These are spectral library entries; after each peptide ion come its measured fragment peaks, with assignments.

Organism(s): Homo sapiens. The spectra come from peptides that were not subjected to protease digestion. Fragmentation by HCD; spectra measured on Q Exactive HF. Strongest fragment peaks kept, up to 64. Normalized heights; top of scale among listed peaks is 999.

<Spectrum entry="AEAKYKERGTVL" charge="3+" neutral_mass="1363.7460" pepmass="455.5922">
<Mz>102.055 110.072 120.081 129.103 132.102 136.076 143.118 154.087 155.082 156.077 173.092 173.129 184.061 200.140 201.087 201.124 212.929 231.170 272.124 292.166 363.203 372.877 396.557 400.220 402.560 458.753 467.761 481.777 483.276 494.293 503.297 508.289 517.294 523.275 532.283 544.798 545.341 545.787 547.322 553.802 558.793 563.281 567.799 572.809 581.324 581.817 582.842 594.330 595.320 603.336 608.328 608.829 617.334 638.358 647.362 671.382 674.384 735.379 802.479 806.453 834.448 962.544 965.541 1033.581</Mz>
<y>217 53 47 999 879 54 24 24 194 32 701 23 28 261 427 48 57 36 52 41 34 44 40 24 194 32 72 51 48 38 253 47 185 44 29 24 29 52 88 74 149 39 224 99 46 83 302 47 45 414 61 62 305 85 117 57 73 37 92 59 140 28 165 42</y>
<assignment>"Imm-E" "" "" "" "y1" "Imm-Y" "" "" "" "" "a2" "internal-TV-CO" "" "internal-AK" "b2" "internal-TV" "" "y2" "b3" "internal-KY" "internal-AKY" "" "" "b4" "" "" "" "" "y8++" "" "" "" "" "" "" "" "y5" "" "y9++" "" "b10-H2O++" "b5" "b10++" "" "" "" "y10++" "" "" "" "b11-H2O++" "b11-H2O++ iso1" "b11++" "y11-H2O++" "y11++" "" "y6" "" "y7" "" "" "" "y8" ""</assignment>
</Spectrum>
Chance of being right: 99%

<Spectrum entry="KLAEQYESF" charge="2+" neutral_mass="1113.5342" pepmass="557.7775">
<Mz>84.045 84.081 86.097 101.071 102.056 110.072 112.087 115.087 118.087 119.050 120.081 129.103 132.102 136.076 141.066 155.118 157.134 159.077 166.087 173.092 173.129 185.129 187.072 199.072 199.181 200.140 201.087 201.123 203.103 207.113 211.145 213.577 215.139 219.134 226.119 227.103 235.108 240.134 243.134 249.160 253.119 277.155 329.146 346.140 348.160 442.268 444.257 445.230 534.305 570.329 619.288 621.340 649.331 662.399 672.370 733.387 736.365 773.417 819.407 837.414 862.432 886.501 895.437 950.495</Mz>
<y>48 196 446 30 93 59 15 15 41 19 187 226 49 999 15 14 18 30 252 17 33 15 27 16 18 17 28 36 17 28 17 48 28 72 16 25 25 14 41 559 117 106 19 18 28 15 14 17 21 26 21 15 18 18 20 24 23 160 28 226 19 26 15 34</y>
<assignment>"Imm-E-H2O" "Imm-K-NH3" "Imm-L/I" "Imm-Q" "Imm-E" "" "" "" "" "" "Imm-F" "" "" "Imm-Y" "" "" "internal-LA-CO" "" "y1" "internal-AE-CO" "" "internal-LA" "" "" "" "" "internal-AE" "" "" "" "" "" "" "" "" "" "y2-H2O" "" "" "" "y2" "b5-NH3++" "internal-AEQ" "" "" "b4" "" "" "" "b5" "" "" "" "" "" "b6" "" "" "" "" "b7" "" "" ""</assignment>
</Spectrum>
Chance of being right: 99%

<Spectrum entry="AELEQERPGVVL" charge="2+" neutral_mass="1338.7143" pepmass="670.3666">
<Mz>101.072 102.056 110.072 120.081 129.103 132.102 136.076 155.082 173.092 197.129 199.144 201.087 215.139 225.124 226.155 231.171 240.098 243.134 254.150 255.134 258.109 286.177 302.171 314.171 325.224 330.130 353.219 361.026 371.193 400.171 414.210 415.219 440.256 441.247 443.214 455.244 484.314 504.778 505.279 505.747 541.287 555.285 638.363 640.415 656.336 667.353 766.422 769.458 778.386 796.397 828.424 856.417 880.491 895.466 897.516 909.480 1008.549 1010.486 1026.559 1081.567 1109.560 1139.645 1180.639 1208.632</Mz>
<y>38 101 37 37 159 151 27 145 463 25 21 999 149 23 45 339 28 211 135 23 54 30 20 204 43 23 93 22 43 21 25 34 22 33 69 70 128 28 29 24 52 60 26 159 35 33 42 199 20 36 37 185 58 41 387 98 89 57 349 96 214 192 23 30</y>
<assignment>"Imm-Q" "Imm-E" "" "" "" "y1" "" "internal-PG" "a2" "" "internal-VV" "b2" "internal-EL-CO" "internal-EL-H2O" "" "y2" "internal-EQ-H2O" "internal-EL" "internal-PGV" "" "internal-EQ" "a3" "" "b3" "" "" "internal-PGVV" "" "internal-LEQ" "" "internal-QER" "a4" "y8-H2O++" "" "b4" "" "y5" "y9-H2O++" "y9-H2O++ iso1" "b9++" "" "b10++" "" "y6" "" "" "" "y7" "" "" "a7" "b7" "y8-NH3" "" "y8" "" "y9-H2O" "b9" "y9" "a10" "b10" "y10" "a11" "b11"</assignment>
</Spectrum>
Chance of being right: 99%